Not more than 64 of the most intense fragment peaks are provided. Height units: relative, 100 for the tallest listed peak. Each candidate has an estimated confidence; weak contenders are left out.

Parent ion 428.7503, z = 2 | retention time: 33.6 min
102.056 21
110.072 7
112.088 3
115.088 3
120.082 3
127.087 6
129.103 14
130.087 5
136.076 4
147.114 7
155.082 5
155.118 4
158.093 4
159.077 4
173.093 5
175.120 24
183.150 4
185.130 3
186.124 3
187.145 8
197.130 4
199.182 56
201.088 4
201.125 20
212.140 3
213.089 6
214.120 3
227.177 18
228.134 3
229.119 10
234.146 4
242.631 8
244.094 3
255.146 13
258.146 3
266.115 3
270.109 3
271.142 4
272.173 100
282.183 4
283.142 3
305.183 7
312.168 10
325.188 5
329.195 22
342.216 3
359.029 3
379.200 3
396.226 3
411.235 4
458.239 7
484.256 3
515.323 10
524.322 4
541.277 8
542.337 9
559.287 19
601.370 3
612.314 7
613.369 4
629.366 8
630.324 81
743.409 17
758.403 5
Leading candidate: LLATEGPR
Chance of being right: 99%
Also possible: nothing close
Molecular formula: C37H65N11O12
Matched intensity: 66%
Backbone bonds with an ion: 7 of 7
Source protein: Mitochondrial thiamine pyrophosphate carrier 1 (YMC1, Q59WC2)
Protein positions: 63-70
Taxon: Candida albicans
Measured neutral mass: 855.486 Da
Labelled peaks: y1 175.120; y2 272.173; y3 329.195; y4 458.239; y5 559.287; y6 630.324; y7 743.409; b2 227.177; y1-NH3 158.093; y2-NH3 255.146; y3-NH3 312.168; y5-H2O 541.277; y5-H2O(2+) 271.142; y6-H2O 612.314; a2 199.182; int GP-CO 127.087; int GP 155.082; int AT 173.093; int LA 185.130; Imm-E 102.056; Imm-R-NH3 112.088

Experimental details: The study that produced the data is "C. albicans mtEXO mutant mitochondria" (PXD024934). The sample derives from Candida albicans. Protease: trypsin. The measurements used LTQ Orbitrap Elite as the mass spectrometer and HCD for fragmentation.